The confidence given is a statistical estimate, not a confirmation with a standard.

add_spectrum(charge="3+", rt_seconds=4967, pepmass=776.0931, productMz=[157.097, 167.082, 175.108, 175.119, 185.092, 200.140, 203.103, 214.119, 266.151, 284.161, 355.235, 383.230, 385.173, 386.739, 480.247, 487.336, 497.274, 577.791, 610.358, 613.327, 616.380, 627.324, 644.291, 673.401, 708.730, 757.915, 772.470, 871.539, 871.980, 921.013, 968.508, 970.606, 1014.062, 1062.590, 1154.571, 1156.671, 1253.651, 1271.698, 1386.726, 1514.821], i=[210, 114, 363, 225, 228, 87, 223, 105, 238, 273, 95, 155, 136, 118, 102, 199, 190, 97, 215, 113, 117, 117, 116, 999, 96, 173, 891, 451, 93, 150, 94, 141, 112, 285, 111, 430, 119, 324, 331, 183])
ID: TTPSVVNIKDN[Deamidated]GEVVVGEIAKR
Posterior probability: 99%
Mass error: +1.5 ppm | Source protein: Chaperone protein DnaK (dnaK, Q8RH05) | Species: Fusobacterium nucleatum | Stretches of unproven order: S4-V5, V6-I8, G12-E13, I19-K21
Explained peaks:
| m/z | ion |
|---|---|
| 175.119 | y(1) |
| 487.336 | y(4) |
| 616.380 | y(5) |
| 673.401 | y(6) |
| 772.470 | y(7) |
| 386.739 | y(7)++ |
| 871.539 | y(8) |
| 970.606 | y(9) |
| 1156.671 | y(11) |
| 1271.698 | y(12) |
| 1386.726 | y(13) |
| 1514.821 | y(14) |
| 757.915 | y(14)++ |
| 921.013 | y(17)++ |
| 1014.062 | y(19)++ |
| 1062.590 | y(20)++ |
| 708.730 | y(20)+++ |
| 203.103 | b(2) |
| 185.092 | b(2)-H2O |
| 968.508 | b(19)-NH3++ |
| 175.108 | a(2) |
| 157.097 | internal VG |
| 200.140 | internal AK |
| 214.119 | internal VN |
| 266.151 | internal PSV-H2O |
| 284.161 | internal PSV |
| 355.235 | internal VVVG |
| 383.230 | internal PSVV |
| 497.274 | internal PSVVN |
| 610.358 | internal PSVVNI |

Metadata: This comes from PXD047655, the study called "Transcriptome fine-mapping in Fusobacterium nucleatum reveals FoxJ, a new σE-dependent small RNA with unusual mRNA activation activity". The sample was taken from Fusobacterium nucleatum subsp. nucleatum ATCC 23726. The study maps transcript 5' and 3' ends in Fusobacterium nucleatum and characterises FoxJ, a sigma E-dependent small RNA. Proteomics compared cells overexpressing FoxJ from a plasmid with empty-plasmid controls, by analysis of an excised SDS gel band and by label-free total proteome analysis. Conditions of this sample: strain: ATCC 23726; material: cells; genome: NZ_CP028109.1. The protease used was trypsin. Peptides were fragmented with HCD and the spectra were recorded on Orbitrap Fusion.